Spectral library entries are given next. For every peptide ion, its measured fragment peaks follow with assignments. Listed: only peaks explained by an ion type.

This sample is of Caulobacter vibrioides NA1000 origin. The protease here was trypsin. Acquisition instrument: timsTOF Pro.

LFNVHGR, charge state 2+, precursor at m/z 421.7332
m=232.140 h=1076 y2, m=261.159 h=695 b2, m=262.116 h=983 int. FN,
m=351.179 h=267 int. NVH, m=352.174 h=2286 y3-NH3, m=356.679 h=348 y6-NH3++,
m=358.176 h=394 b3-NH3, m=365.194 h=762 y6++, m=369.202 h=1617 y3,
m=375.197 h=508 b3, m=451.236 h=475 y4-NH3, m=468.263 h=1531 y4,
m=565.279 h=2146 y5-NH3, m=582.311 h=9999 y5, m=712.352 h=1571 y6-NH3,
m=729.375 h=4011 y6
Confidence: high, 99%

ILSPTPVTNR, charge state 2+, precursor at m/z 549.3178
m=199.180 h=137 a2, m=227.176 h=477 b2, m=268.127 h=111 int. SPT-H2O,
m=286.138 h=366 int. SPT, m=289.161 h=120 y2, m=296.195 h=115 b3-H2O,
m=314.206 h=540 b3, m=335.186 h=518 y6-H2O++, m=373.180 h=112 y3-NH3,
m=390.208 h=726 y3, m=412.215 h=211 int. PVTN, m=427.230 h=1333 y8-H2O++,
m=489.277 h=1053 y4, m=494.300 h=268 b5-H2O, m=540.311 h=293 precursor-H2O++,
m=569.305 h=299 y5-NH3, m=586.329 h=9999 y5, m=687.377 h=2220 y6,
m=766.421 h=374 y7-H2O, m=784.430 h=7349 y7, m=853.453 h=1681 y8-H2O,
m=871.462 h=8896 y8, m=966.536 h=344 y9-H2O, m=984.544 h=926 y9
Confidence: high, 99%

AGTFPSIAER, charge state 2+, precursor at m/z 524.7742
m=336.687 h=915 y6++, m=359.173 h=346 b4-H2O, m=375.200 h=350 y3,
m=456.220 h=126 b5-H2O, m=480.248 h=126 y9-H2O++, m=488.283 h=244 y4,
m=515.769 h=269 precursor-H2O++, m=575.313 h=1175 y5, m=654.362 h=186 y6-H2O,
m=672.367 h=9999 y6, m=819.440 h=691 y7, m=902.464 h=228 y8-H2O
Confidence: high, 99%